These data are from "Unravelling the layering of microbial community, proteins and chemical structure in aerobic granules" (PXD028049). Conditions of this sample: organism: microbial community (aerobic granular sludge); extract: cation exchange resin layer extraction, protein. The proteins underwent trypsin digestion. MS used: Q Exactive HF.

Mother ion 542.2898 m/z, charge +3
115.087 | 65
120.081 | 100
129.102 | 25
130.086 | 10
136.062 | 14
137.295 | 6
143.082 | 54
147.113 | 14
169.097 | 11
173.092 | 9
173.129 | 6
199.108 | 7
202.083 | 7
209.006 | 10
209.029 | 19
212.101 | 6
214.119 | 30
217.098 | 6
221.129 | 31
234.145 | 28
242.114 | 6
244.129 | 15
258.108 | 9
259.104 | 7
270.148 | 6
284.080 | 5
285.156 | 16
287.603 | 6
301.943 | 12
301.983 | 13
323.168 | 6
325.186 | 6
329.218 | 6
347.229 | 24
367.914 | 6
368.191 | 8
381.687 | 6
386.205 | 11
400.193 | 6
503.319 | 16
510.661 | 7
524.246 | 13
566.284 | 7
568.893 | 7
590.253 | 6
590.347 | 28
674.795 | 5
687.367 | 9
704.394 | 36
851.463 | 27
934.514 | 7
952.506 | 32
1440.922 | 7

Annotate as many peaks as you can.
147.11 -> y1 +K | 234.15 -> y2 +S | 347.23 -> y3 +L | 503.32 -> y5 +GV | 590.35 -> y6 +S | 704.39 -> y7 +N | 851.46 -> y8 +F | 952.51 -> y9 +T | 143.08 -> b2 +AA | 214.12 -> b3 +A | 285.16 -> b4 +A | 386.21 -> b5 +T | 129.10 -> y1-H2O | 130.09 -> y1-NH3 | 329.22 -> y3-H2O | 687.37 -> y7-NH3 | 368.19 -> b5-H2O | 115.09 -> a2 | 173.09 -> int. AT | 202.08 -> int. NS | 244.13 -> int. AAT | 259.10 -> int. NSG | 120.08 -> imm F

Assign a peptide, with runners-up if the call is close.
AAAATSSITFNSGVLSK
Assignment confidence: very high, 99%
Lower-ranked matches: n/a

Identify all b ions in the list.
b2, b3, b4 and b5.

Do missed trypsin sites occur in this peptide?
It has none.

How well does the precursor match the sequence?
The theoretical m/z is 542.2895, which gives an error of +0.5 ppm.